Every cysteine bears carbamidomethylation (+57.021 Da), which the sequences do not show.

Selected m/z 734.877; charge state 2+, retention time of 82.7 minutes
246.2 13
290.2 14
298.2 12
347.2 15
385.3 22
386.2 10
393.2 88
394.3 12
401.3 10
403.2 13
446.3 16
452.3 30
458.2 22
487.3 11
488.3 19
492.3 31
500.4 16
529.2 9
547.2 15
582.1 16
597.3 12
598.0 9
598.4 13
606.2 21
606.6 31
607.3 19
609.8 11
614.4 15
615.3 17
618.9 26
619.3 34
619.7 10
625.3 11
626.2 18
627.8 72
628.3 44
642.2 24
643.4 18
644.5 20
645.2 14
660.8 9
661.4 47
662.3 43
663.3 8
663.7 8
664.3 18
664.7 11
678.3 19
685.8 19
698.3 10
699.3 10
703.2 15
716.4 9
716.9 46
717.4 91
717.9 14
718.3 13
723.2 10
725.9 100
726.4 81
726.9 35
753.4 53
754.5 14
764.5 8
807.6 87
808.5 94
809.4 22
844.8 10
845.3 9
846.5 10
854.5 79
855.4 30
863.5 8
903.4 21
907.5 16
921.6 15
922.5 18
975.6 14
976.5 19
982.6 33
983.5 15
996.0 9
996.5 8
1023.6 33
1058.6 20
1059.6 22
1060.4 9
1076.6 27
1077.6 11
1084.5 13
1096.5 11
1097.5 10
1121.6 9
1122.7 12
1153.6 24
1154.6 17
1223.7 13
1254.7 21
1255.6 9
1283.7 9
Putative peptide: LTTGNQTFNVFAR
Reliability: 99%
Theoretical neutral mass: 1467.7470 Da
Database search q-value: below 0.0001
Protein's organism: Prymnesium parvum
Stretches of unproven order: L1-T2, A12-R13
Interpreted peaks: y2 at 246.2 | b3-H2O at 298.2 | y3 at 393.2 | y3+i at 394.3 | b5 at 487.3 | y4 at 492.3 | b6 at 615.3 | y11^2 at 627.8 | b7-H2O at 698.3 | b7-NH3 at 699.3 | b7 at 716.4 | precursor-H2O^2 at 725.9 | y6 at 753.4 | y6+i at 754.5 | y7 at 854.5 | y7+i at 855.4 | b8 at 863.5 | y8 at 982.6 | y8+i at 983.5 | b10-H2O at 1058.6 | b10 at 1076.6 | b10+i at 1077.6 | y9 at 1096.5 | y10 at 1153.6 | y10+i at 1154.6 | b11 at 1223.7 | y11 at 1254.7 | y11+i at 1255.6

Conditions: Sample species: Prymnesium parvum. Sample details: strain: 12B1; material: lyophilized cell pellet; extract: tryptic peptides (urea/SDS lysate). Peptides were produced with trypsin as the protease. Fragmentation by CID; spectra measured on Orbitrap Fusion. Fragment tolerance: 0.5 m/z.